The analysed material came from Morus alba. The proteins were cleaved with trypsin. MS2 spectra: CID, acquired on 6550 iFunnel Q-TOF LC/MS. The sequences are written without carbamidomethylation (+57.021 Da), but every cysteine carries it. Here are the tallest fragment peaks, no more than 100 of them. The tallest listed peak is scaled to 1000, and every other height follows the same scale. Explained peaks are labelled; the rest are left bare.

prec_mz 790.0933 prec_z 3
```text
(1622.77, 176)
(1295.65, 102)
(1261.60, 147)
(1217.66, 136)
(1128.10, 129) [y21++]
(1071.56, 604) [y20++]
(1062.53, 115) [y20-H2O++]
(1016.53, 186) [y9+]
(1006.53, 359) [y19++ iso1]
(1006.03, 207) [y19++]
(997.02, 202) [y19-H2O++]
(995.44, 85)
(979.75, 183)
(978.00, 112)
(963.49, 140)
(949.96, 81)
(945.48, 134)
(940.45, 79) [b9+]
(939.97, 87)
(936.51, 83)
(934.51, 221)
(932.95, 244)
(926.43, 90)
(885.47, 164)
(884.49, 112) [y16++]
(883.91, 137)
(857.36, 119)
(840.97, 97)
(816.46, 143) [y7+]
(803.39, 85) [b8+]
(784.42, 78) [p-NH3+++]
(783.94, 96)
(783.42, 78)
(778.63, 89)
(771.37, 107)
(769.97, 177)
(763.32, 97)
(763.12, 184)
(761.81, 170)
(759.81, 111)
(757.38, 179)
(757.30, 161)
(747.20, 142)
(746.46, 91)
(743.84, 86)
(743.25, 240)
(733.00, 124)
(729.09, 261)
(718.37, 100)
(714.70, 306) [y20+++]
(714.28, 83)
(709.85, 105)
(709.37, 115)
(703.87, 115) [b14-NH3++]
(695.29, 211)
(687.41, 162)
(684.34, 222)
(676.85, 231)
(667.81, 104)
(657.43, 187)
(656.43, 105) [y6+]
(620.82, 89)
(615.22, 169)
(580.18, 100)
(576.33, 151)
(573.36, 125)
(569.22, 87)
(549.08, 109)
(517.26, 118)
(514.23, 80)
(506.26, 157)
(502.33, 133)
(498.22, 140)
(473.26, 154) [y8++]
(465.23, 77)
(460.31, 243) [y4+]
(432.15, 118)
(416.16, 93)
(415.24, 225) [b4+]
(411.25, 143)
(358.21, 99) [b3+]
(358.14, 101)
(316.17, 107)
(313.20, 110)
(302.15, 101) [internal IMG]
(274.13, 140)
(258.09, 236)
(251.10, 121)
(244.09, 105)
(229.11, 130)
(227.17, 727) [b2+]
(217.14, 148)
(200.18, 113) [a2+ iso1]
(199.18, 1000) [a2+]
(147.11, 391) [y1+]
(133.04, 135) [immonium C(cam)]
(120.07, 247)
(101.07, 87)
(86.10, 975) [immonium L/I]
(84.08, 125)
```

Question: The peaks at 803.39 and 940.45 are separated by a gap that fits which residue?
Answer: They sit 137.06 apart, and that matches histidine (H) (residue mass 137.06).

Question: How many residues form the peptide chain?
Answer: The peptide is 22 residues long.

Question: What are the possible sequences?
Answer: LIMGSVSN[Deamidated]HVISLAECPVTIVK, probability 0.90